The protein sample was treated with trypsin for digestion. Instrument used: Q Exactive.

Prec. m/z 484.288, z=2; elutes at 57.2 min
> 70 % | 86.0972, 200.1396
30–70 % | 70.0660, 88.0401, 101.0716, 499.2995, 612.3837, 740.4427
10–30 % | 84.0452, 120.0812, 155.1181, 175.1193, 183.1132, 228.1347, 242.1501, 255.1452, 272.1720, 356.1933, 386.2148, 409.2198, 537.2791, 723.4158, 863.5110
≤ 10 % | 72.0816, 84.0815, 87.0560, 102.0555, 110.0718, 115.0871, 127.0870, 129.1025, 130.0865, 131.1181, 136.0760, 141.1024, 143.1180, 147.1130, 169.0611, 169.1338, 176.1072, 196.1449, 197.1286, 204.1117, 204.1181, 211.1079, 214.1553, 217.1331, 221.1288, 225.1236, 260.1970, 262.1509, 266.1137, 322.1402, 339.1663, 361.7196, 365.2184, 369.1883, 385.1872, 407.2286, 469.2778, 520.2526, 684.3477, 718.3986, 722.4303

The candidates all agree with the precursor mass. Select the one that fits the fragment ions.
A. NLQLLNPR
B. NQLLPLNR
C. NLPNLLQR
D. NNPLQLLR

It's A: NLQLLNPR. b and y ions matched: 9 for A, 5 for B, 3 for C and 1 for D.

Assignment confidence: very high
Peaks accounted for: y1 = 175.12; y2 = 272.17; y3 = 386.21; y4 = 499.30; y5 = 612.38; y6 = 740.44; b2 = 228.13; b3 = 356.19; b4 = 469.28; y2-17 = 255.15; y3-17 = 369.19; y6-17 = 723.42; b2-17 = 211.11; b3-17 = 339.17; a1 = 87.06; a2 = 200.14; int. LQ-28 = 214.16; int. LQ = 242.15; imm P = 70.07; imm Q-17 = 84.05; imm L/I = 86.10; imm Q = 101.07